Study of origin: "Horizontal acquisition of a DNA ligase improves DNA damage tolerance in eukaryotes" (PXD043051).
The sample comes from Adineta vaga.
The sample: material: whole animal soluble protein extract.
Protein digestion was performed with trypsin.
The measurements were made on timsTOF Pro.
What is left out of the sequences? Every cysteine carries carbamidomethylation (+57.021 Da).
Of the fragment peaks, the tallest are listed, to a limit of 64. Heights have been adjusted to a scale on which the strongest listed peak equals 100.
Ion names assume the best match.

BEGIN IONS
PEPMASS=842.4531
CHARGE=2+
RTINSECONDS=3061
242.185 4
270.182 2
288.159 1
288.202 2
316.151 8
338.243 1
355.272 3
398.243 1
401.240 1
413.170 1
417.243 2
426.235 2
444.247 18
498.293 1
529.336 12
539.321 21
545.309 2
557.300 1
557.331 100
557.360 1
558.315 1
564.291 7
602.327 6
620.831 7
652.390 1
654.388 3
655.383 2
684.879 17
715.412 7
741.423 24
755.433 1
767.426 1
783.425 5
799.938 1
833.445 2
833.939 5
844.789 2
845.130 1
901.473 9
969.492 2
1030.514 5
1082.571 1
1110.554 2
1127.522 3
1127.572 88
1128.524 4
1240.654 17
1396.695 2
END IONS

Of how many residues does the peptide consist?
The peptide has 15 residues.

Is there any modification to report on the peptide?
No, none to report.

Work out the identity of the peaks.
288.202 y2
417.243 y3
545.309 y4
602.327 y5
715.412 y6
901.473 y8
1030.514 y9
1127.572 y10
564.291 y10^2
1240.654 y11
620.831 y11^2
684.879 y12^2
741.423 y13^2
316.151 b3
444.247 b4
557.331 b5
654.388 b6
783.425 b7
969.492 b9
1082.571 b10
1396.695 b13
1110.554 y10-NH3
426.235 b4-H2O
539.321 b5-H2O
288.159 a3
529.336 a5
755.433 a7
833.445 parent-H2O^2
833.939 parent-NH3^2
242.185 internal LK
355.272 internal LKL
413.170 internal PEGE

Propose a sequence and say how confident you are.
SDLKLPEGELGQEIR
Confidence: 99%

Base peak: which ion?
The ion b5 gives the peak at m/z 557.331; it corresponds to the first 5 residues (SDLKL), charge 1+.

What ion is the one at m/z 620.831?
The ion at m/z 620.831 is y11^2, corresponding to the last 11 residues (LPEGELGQEIR), charge 2+.

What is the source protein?
Eukaryotic translation initiation factor 5A (IZO911_LOCUS30559, A0A818LRE1, Adineta steineri), residues 121 to 135; it is shared, with other genes numbering 1.